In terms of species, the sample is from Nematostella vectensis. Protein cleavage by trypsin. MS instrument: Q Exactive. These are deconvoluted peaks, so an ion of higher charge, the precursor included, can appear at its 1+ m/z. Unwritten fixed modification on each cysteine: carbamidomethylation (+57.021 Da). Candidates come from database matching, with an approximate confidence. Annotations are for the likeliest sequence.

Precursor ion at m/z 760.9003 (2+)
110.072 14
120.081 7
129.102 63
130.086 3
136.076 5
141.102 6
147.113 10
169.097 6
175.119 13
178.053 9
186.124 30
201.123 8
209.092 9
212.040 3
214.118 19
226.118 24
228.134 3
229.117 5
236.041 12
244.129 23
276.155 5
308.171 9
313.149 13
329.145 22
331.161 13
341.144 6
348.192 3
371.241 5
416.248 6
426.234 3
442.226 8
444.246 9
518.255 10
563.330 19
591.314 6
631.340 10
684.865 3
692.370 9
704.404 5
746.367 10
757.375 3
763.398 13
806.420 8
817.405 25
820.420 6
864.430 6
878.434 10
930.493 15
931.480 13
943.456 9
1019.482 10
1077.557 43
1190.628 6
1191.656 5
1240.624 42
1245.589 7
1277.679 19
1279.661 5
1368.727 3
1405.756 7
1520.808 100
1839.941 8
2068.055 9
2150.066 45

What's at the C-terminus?
Lysine, i.e. K.

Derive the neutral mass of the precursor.
Neutral mass: 1519.786 Da; formula: (m/z − 1.00728) × 2.

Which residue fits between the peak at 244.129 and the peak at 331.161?
The spacing comes out at 87.032. That corresponds to serine (S), residue mass 87.032.

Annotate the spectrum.
147.113 y1 +K, 276.155 y2 +E, 518.255 y4 +NQ, 631.340 y5 +I, 746.367 y6 +D, 817.405 y7 +A, 930.493 y8 +L, 1077.557 y9 +F, 1277.679 y11 +SI, 1405.756 y12 +K, 244.129 b2 +DK, 331.161 b3 +S, 444.246 b4 +I, 591.314 b5 +F, 704.404 b6 +L, 129.102 y1-H2O, 130.086 y1-NH3, 226.118 b2-H2O, 313.149 b3-H2O, 426.234 b4-H2O, 416.248 a4, 348.192 int(SIF), 120.081 imm(F)

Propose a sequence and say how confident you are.
DKSIFLADINQEK
Match confidence: confident, 99%

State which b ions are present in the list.
b2, b3, b4, b5 and b6.